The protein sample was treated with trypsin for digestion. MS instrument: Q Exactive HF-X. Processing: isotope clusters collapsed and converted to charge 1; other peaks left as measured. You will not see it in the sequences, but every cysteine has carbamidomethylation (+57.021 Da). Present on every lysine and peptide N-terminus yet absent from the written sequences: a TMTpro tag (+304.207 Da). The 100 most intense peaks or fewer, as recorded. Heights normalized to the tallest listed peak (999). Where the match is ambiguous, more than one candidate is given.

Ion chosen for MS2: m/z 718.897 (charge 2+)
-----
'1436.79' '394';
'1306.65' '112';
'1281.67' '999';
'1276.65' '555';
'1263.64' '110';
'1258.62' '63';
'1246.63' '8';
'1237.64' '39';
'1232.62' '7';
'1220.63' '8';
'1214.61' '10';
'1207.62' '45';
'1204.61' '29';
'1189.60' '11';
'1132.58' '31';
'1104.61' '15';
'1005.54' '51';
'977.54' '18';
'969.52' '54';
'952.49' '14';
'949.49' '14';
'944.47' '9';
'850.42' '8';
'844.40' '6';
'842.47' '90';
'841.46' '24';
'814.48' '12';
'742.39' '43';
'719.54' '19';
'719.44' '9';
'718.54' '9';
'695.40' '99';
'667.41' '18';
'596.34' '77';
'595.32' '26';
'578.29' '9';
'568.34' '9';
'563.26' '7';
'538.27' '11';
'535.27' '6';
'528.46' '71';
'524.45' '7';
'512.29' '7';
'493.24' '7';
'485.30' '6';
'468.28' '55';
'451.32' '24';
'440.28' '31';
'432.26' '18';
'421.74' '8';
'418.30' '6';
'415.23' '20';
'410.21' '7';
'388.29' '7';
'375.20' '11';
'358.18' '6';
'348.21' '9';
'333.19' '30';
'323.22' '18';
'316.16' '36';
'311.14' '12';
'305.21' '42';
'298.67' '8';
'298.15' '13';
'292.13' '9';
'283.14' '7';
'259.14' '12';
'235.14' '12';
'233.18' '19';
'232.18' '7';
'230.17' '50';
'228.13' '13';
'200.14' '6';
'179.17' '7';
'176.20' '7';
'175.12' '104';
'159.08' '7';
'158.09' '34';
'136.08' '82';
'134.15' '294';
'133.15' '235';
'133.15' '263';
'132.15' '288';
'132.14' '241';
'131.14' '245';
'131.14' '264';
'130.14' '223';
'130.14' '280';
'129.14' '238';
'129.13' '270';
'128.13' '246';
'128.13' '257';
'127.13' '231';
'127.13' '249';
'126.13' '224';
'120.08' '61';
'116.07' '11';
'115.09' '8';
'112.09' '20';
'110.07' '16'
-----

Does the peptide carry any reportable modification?
None.

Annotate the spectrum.
175.12 → y1 +R
333.19 → y3 +GT
432.26 → y4 +V
595.32 → y5 +Y
742.39 → y6 +F
841.46 → y7 +V
969.52 → y8 +Q
468.28 → b1 +Y
596.34 → b2 +Q
695.40 → b3 +V
842.47 → b4 +F
1005.54 → b5 +Y
1104.61 → b6 +V
158.09 → y1-NH3
259.14 → y2-NH3
316.16 → y3-NH3
415.23 → y4-NH3
578.29 → y5-NH3
952.49 → y8-NH3
440.28 → a1
568.34 → a2
667.41 → a3
814.48 → a4
977.54 → a5
1436.79 → prec
375.20 → int. QVF
410.21 → int. VFY
538.27 → int. QVFY
112.09 → imm. R-NH3
120.08 → imm. F
136.08 → imm. Y
305.21 → cleaved tag
126.13 → reporter ion
127.13 → reporter ion
127.13 → reporter ion
128.13 → reporter ion
128.13 → reporter ion
129.13 → reporter ion
129.14 → reporter ion
130.14 → reporter ion
130.14 → reporter ion
131.14 → reporter ion
131.14 → reporter ion
132.14 → reporter ion
132.15 → reporter ion
133.15 → reporter ion
133.15 → reporter ion
134.15 → reporter ion

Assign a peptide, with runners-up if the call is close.
YQVFYVGTR 99%

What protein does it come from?
Sarcospan (SSPN, A0A9F2KUA5), residues 221 to 229.

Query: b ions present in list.
b1, b2, b3, b4, b5 and b6.